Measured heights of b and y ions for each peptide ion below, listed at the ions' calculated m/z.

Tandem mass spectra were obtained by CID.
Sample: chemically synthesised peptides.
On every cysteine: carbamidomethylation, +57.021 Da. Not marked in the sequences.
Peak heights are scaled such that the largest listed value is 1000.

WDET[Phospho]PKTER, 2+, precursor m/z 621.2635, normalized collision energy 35
productMz=1067.408; h=100; id=b8 / productMz=1055.441; h=50; id=y8 / productMz=940.414; h=50; id=y7 / productMz=837.318; h=50; id=b6 / productMz=811.371; h=50; id=y6
productMz=630.357; h=1000; id=y5 / productMz=612.170; h=540; id=b4 / productMz=534.208; h=10; id=b8 2+ / productMz=533.304; h=70; id=y4 / productMz=528.224; h=200; id=y8 2+
productMz=470.710; h=260; id=y7 2+ / productMz=431.156; h=60; id=b3 / productMz=419.163; h=20; id=b6 2+ / productMz=406.189; h=50; id=y6 2+ / productMz=405.209; h=220; id=y3
productMz=315.682; h=90; id=y5 2+ / productMz=304.162; h=50; id=y2 / productMz=302.114; h=120; id=b2 / productMz=175.119; h=30; id=y1

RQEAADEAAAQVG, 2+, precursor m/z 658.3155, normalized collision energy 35
productMz=1141.523; h=50; id=b11 / productMz=1013.465; h=80; id=b10 / productMz=942.428; h=90; id=b9 / productMz=871.390; h=50; id=b8 / productMz=800.353; h=20; id=b7
productMz=671.311; h=20; id=b6 / productMz=645.320; h=20; id=y7 / productMz=620.799; h=1000; id=b12 2+ / productMz=571.265; h=270; id=b11 2+ / productMz=556.284; h=20; id=b5
productMz=516.278; h=30; id=y6 / productMz=507.236; h=170; id=b10 2+ / productMz=485.247; h=10; id=b4 / productMz=471.717; h=80; id=b9 2+ / productMz=436.199; h=10; id=b8 2+
productMz=374.203; h=20; id=y4 / productMz=303.166; h=20; id=y3 / productMz=285.167; h=10; id=b2

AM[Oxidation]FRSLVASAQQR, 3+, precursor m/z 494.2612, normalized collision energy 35
productMz=979.503; h=20; id=b9 / productMz=892.471; h=140; id=b8 / productMz=821.434; h=430; id=b7 / productMz=759.411; h=100; id=y7 / productMz=722.365; h=330; id=b6
productMz=660.342; h=800; id=y6 / productMz=653.832; h=100; id=b12 2+ / productMz=631.852; h=290; id=y11 2+ / productMz=609.281; h=20; id=b5 / productMz=589.305; h=1000; id=y5
productMz=558.318; h=20; id=y10 2+ / productMz=525.774; h=250; id=b10 2+ / productMz=522.249; h=40; id=b4 / productMz=502.273; h=450; id=y4 / productMz=480.267; h=10; id=y9 2+
productMz=446.739; h=680; id=b8 2+ / productMz=436.751; h=30; id=y8 2+ / productMz=431.236; h=670; id=y3 / productMz=411.221; h=870; id=b7 2+ / productMz=380.209; h=100; id=y7 2+
productMz=361.686; h=300; id=b6 2+ / productMz=330.675; h=440; id=y6 2+ / productMz=303.178; h=190; id=y2 / productMz=295.156; h=230; id=y5 2+ / productMz=251.640; h=50; id=y4 2+
productMz=219.080; h=30; id=b2 / productMz=216.122; h=20; id=y3 2+ / productMz=175.119; h=30; id=y1

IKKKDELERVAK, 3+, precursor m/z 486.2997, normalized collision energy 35
productMz=1087.611; h=24; id=y9 / productMz=959.516; h=71; id=y8 / productMz=844.489; h=59; id=y7 / productMz=742.446; h=47; id=b6 / productMz=715.446; h=47; id=y6
productMz=672.404; h=388; id=y11 2+ / productMz=655.893; h=353; id=b11 2+ / productMz=620.375; h=71; id=b10 2+ / productMz=613.403; h=94; id=b5 / productMz=608.356; h=1000; id=y10 2+
productMz=602.362; h=177; id=y5 / productMz=570.840; h=24; id=b9 2+ / productMz=544.309; h=282; id=y9 2+ / productMz=498.376; h=24; id=b4 / productMz=492.790; h=24; id=b8 2+
productMz=480.261; h=106; id=y8 2+ / productMz=473.319; h=188; id=y4 / productMz=428.269; h=82; id=b7 2+ / productMz=422.748; h=318; id=y7 2+ / productMz=371.727; h=35; id=b6 2+
productMz=370.281; h=24; id=b3 / productMz=358.227; h=129; id=y6 2+ / productMz=317.218; h=12; id=y3 / productMz=307.205; h=35; id=b5 2+ / productMz=301.685; h=24; id=y5 2+
productMz=249.692; h=12; id=b4 2+ / productMz=242.186; h=71; id=b2 / productMz=237.163; h=47; id=y4 2+ / productMz=147.113; h=24; id=y1

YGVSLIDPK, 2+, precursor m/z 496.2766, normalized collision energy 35
productMz=845.440; h=30; id=b8 / productMz=828.483; h=150; id=y8 / productMz=771.461; h=250; id=y7 / productMz=748.388; h=610; id=b7 / productMz=672.393; h=1000; id=y6
productMz=633.361; h=170; id=b6 / productMz=585.361; h=250; id=y5 / productMz=520.277; h=130; id=b5 / productMz=472.277; h=400; id=y4 / productMz=407.193; h=70; id=b4
productMz=386.234; h=70; id=y7 2+ / productMz=359.193; h=290; id=y3 / productMz=320.160; h=190; id=b3 / productMz=244.166; h=530; id=y2 / productMz=221.092; h=300; id=b2
productMz=147.113; h=20; id=y1

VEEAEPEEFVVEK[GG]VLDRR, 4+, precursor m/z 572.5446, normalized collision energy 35
productMz=1159.515; h=10; id=b10 / productMz=1060.447; h=50; id=b9 / productMz=978.975; h=20; id=b16 2+ / productMz=965.505; h=20; id=y15 2+ / productMz=929.987; h=80; id=y14 2+
productMz=921.462; h=40; id=b15 2+ / productMz=913.379; h=160; id=b8 / productMz=900.537; h=20; id=y6 / productMz=865.465; h=860; id=y13 2+ / productMz=864.920; h=10; id=b14 2+
productMz=816.939; h=200; id=y12 2+ / productMz=815.386; h=30; id=b13 2+ / productMz=784.336; h=100; id=b7 / productMz=752.418; h=660; id=y11 2+ / productMz=730.034; h=90; id=y17 3+
productMz=705.020; h=40; id=b17 3+ / productMz=687.896; h=1000; id=y10 2+ / productMz=687.020; h=230; id=y16 3+ / productMz=658.399; h=50; id=y5 / productMz=655.293; h=100; id=b6
productMz=644.006; h=60; id=y15 3+ / productMz=620.327; h=60; id=y14 3+ / productMz=614.362; h=980; id=y9 2+ / productMz=577.313; h=740; id=y13 3+ / productMz=564.828; h=290; id=y8 2+
productMz=559.331; h=110; id=y4 / productMz=558.241; h=590; id=b5 / productMz=544.962; h=210; id=y12 3+ / productMz=515.294; h=210; id=y7 2+ / productMz=501.947; h=110; id=y11 3+
productMz=458.933; h=290; id=y10 3+ / productMz=450.772; h=60; id=y6 2+ / productMz=446.247; h=40; id=y3 / productMz=429.198; h=110; id=b4 / productMz=409.910; h=60; id=y9 3+
productMz=376.888; h=20; id=y8 3+ / productMz=358.161; h=80; id=b3 / productMz=343.865; h=20; id=y7 3+ / productMz=331.220; h=110; id=y2 / productMz=329.703; h=70; id=y5 2+
productMz=300.851; h=10; id=y6 3+ / productMz=280.169; h=10; id=y4 2+ / productMz=229.118; h=220; id=b2 / productMz=175.119; h=30; id=y1 / productMz=166.114; h=20; id=y2 2+

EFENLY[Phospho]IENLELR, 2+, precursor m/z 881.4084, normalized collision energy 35
productMz=1632.767; h=10; id=y12 / productMz=1587.698; h=120; id=b12 / productMz=1474.614; h=80; id=b11 / productMz=1356.656; h=160; id=y10 / productMz=1345.571; h=300; id=b10
productMz=1242.613; h=360; id=y9 / productMz=1232.487; h=90; id=b9 / productMz=1129.529; h=1000; id=y8 / productMz=1118.444; h=50; id=b8 / productMz=989.402; h=180; id=b7
productMz=886.499; h=370; id=y7 / productMz=816.887; h=280; id=y12 2+ / productMz=773.415; h=660; id=y6 / productMz=743.353; h=210; id=y11 2+ / productMz=678.832; h=120; id=y10 2+
productMz=644.373; h=390; id=y5 / productMz=633.288; h=260; id=b5 / productMz=621.810; h=100; id=y9 2+ / productMz=565.268; h=120; id=y8 2+ / productMz=530.330; h=220; id=y4
productMz=520.204; h=70; id=b4 / productMz=443.753; h=70; id=y7 2+ / productMz=417.246; h=330; id=y3 / productMz=406.161; h=30; id=b3 / productMz=387.211; h=50; id=y6 2+
productMz=288.203; h=210; id=y2 / productMz=277.118; h=30; id=b2

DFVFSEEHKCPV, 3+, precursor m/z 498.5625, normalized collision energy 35
productMz=689.827; h=20; id=y11 2+ / productMz=688.801; h=10; id=b11 2+ / productMz=616.292; h=1000; id=y10 2+ / productMz=566.758; h=350; id=y9 2+ / productMz=449.708; h=60; id=y7 2+
productMz=385.187; h=20; id=y6 2+ / productMz=362.171; h=70; id=b3 / productMz=263.103; h=170; id=b2 / productMz=215.139; h=10; id=y2

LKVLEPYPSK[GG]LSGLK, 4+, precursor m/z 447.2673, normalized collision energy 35
productMz=843.497; h=30; id=b7 / productMz=680.434; h=40; id=b6 / productMz=666.862; h=20; id=y11 2+ / productMz=635.364; h=20; id=b10 2+ / productMz=602.340; h=360; id=y10 2+
productMz=583.381; h=100; id=b5 / productMz=558.326; h=40; id=y14 3+ / productMz=553.814; h=30; id=y9 2+ / productMz=517.334; h=40; id=y5 / productMz=515.628; h=20; id=y13 3+
productMz=514.295; h=20; id=b9 2+ / productMz=490.617; h=20; id=b12 3+ / productMz=472.282; h=1000; id=y8 2+ / productMz=470.779; h=30; id=b8 2+ / productMz=454.339; h=20; id=b4
productMz=423.912; h=30; id=b10 3+ / productMz=423.756; h=30; id=y7 2+ / productMz=422.252; h=220; id=b7 2+ / productMz=404.250; h=80; id=y4 / productMz=401.896; h=300; id=y10 3+
productMz=380.240; h=10; id=y6 2+ / productMz=369.545; h=10; id=y9 3+ / productMz=341.255; h=80; id=b3 / productMz=317.218; h=30; id=y3 / productMz=315.191; h=140; id=y8 3+
productMz=292.194; h=150; id=b5 2+ / productMz=260.197; h=10; id=y2 / productMz=242.186; h=20; id=b2

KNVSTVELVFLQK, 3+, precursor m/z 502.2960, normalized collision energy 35
productMz=1117.625; h=10; id=b10 / productMz=970.557; h=40; id=b9 / productMz=876.519; h=140; id=y7 / productMz=871.488; h=150; id=b8 / productMz=758.404; h=310; id=b7
productMz=747.476; h=190; id=y6 / productMz=679.888; h=390; id=b12 2+ / productMz=634.392; h=490; id=y5 / productMz=631.871; h=250; id=y11 2+ / productMz=629.362; h=360; id=b6
productMz=615.858; h=350; id=b11 2+ / productMz=582.337; h=40; id=y10 2+ / productMz=559.316; h=230; id=b10 2+ / productMz=538.821; h=50; id=y9 2+ / productMz=535.324; h=690; id=y4
productMz=530.293; h=120; id=b5 / productMz=488.297; h=110; id=y8 2+ / productMz=485.782; h=1000; id=b9 2+ / productMz=438.763; h=270; id=y7 2+ / productMz=436.248; h=770; id=b8 2+
productMz=429.246; h=100; id=b4 / productMz=388.255; h=200; id=y3 / productMz=379.706; h=220; id=b7 2+ / productMz=374.242; h=210; id=y6 2+ / productMz=342.214; h=80; id=b3
productMz=317.700; h=60; id=y5 2+ / productMz=315.184; h=100; id=b6 2+ / productMz=275.171; h=90; id=y2 / productMz=268.166; h=20; id=y4 2+ / productMz=243.145; h=50; id=b2
productMz=215.126; h=20; id=b4 2+ / productMz=147.113; h=60; id=y1